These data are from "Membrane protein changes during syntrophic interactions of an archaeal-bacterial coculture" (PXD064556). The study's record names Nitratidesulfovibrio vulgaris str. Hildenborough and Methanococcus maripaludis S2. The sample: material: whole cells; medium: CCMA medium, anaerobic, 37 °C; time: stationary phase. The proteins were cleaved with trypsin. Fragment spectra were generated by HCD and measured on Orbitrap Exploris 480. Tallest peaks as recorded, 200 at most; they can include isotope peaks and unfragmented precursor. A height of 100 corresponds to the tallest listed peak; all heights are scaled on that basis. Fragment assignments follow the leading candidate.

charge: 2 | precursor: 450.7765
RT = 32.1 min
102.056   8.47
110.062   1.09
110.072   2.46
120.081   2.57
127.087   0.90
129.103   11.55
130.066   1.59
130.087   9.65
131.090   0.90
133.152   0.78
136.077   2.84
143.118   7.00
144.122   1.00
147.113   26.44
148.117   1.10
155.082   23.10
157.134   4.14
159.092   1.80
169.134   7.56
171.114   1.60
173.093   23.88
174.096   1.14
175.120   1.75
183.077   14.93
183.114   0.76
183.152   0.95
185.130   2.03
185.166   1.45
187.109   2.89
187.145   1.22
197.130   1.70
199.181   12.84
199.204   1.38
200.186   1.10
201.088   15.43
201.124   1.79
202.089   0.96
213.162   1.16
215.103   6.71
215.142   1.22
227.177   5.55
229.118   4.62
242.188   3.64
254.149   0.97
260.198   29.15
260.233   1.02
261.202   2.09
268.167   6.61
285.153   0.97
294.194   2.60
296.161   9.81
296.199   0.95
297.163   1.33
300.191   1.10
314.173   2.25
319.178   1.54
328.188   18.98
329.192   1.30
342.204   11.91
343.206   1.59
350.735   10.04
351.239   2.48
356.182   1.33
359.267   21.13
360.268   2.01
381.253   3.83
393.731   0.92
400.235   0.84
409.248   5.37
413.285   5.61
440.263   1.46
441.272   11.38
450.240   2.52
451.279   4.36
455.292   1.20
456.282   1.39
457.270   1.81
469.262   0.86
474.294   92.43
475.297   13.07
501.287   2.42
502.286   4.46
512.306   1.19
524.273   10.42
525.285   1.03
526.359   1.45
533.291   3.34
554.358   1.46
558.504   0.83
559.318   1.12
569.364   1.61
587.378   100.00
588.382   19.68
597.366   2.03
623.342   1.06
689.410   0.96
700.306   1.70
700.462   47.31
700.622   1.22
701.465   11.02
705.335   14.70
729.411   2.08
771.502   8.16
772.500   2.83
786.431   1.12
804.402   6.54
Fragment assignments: 102.056: a(1); 129.103: y(1)-H2O; 130.087: y(1)-NH3; 131.090: y(1)-NH3+i; 147.113: y(1); 148.117: y(1)+i; 157.134: internal AL-CO; 173.093: a(2); 174.096: a(2)+i; 183.077: b(2)-H2O; 185.130: internal AL; 185.166: internal VL-CO; 187.109: internal DV-CO; 199.181: internal LL-CO; 200.186: internal LL-CO+i; 201.088: b(2); 201.124: internal LD-CO; 202.089: b(2)+i; 213.162: internal VL; 215.103: internal DV; 227.177: internal LL; 229.118: internal LD; 242.188: y(2)-H2O; 260.198: y(2); 261.202: y(2)+i; 294.194: y(5)²⁺; 296.161: b(3)-H2O; 297.163: b(3)-H2O+i; 314.173: b(3); 328.188: internal LDV; 329.192: internal LDV+i; 342.204: internal LLD; 343.206: internal LLD+i; 350.735: y(6)²⁺; 351.239: y(6)²⁺+i; 359.267: y(3); 360.268: y(3)+i; 409.248: b(4)-H2O; 441.272: internal LLDV; 456.282: y(4)-H2O; 457.270: y(4)-NH3; 474.294: y(4); 475.297: y(4)+i; 524.273: b(5)-H2O; 569.364: y(5)-H2O; 587.378: y(5); 588.382: y(5)+i; 623.342: b(6)-H2O; 700.462: y(6); 701.465: y(6)+i; 771.502: y(7); 772.500: y(7)+i
Potential peptides:
1) EALLDVLK - 99%
Mods: none; Monoisotopic mass: 899.5328 Da; Error: +6.3 ppm; Intensity explained: 80%; Bond coverage: 7 of 7; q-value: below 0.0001; From protein: EAL domain/GGDEF domain protein (DVU_1959, Q72AN3); Order not fixed by the main ion series: none